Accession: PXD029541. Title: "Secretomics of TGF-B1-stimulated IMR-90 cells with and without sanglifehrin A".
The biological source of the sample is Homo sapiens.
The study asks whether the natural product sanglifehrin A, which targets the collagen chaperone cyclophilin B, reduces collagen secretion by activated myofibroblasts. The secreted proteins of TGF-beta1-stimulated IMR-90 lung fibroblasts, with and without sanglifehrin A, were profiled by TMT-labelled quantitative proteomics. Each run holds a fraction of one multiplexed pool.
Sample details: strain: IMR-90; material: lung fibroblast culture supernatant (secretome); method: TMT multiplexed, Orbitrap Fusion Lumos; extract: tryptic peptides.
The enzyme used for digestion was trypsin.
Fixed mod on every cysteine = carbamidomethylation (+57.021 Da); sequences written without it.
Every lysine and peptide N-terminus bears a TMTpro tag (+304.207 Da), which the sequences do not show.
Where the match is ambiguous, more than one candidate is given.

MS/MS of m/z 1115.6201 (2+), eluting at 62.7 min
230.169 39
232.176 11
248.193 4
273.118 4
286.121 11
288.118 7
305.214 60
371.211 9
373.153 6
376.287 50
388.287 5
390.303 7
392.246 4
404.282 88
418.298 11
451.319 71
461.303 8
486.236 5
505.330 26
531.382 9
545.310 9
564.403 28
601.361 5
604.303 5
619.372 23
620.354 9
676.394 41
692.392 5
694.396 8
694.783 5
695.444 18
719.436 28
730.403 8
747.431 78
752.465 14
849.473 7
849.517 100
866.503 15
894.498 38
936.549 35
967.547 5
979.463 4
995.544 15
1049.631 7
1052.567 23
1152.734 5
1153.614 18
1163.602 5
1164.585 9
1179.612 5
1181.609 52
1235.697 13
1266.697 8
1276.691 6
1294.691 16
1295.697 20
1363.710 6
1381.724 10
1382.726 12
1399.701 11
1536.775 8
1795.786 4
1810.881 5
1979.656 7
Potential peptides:
#1 VTNGAFTGEISPGMIK (0.99)
Mods: only the fixed ones; Formula: C87[13C]14H166N20[15N]4O29S; Precursor mass error: -3.0 ppm; Explained intensity: 82%; Bond coverage: 15 of 15; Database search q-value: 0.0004; Protein match: Triosephosphate isomerase (TPI1, P60174); Species: Homo sapiens
Peak identities: 451.319 (y1), 564.403 (y2), 695.444 (y3), 752.465 (y4), 849.517 (y5), 936.549 (y6), 1049.631 (y7), 1235.697 (y9), 404.282 (b1), 505.330 (b2), 619.372 (b3), 676.394 (b4), 747.431 (b5), 894.498 (b6), 995.544 (b7), 1052.567 (b8), 1181.609 (b9), 1294.691 (b10), 1381.724 (b11), 601.361 (b3-H2O), 730.403 (b5-NH3), 1163.602 (b9-H2O), 1164.585 (b9-NH3), 1276.691 (b10-H2O), 1363.710 (b11-H2O), 376.287 (a1), 719.436 (a5), 866.503 (a6), 967.547 (a7), 1153.614 (a9), 1266.697 (a10), 273.118 (internal-TNG), 286.121 (internal-PGM), 288.118 (internal-TGE), 373.153 (internal-SPGM), 305.214 (whole tag), 1295.697 (b10 M+1), 1382.726 (b11 M+1)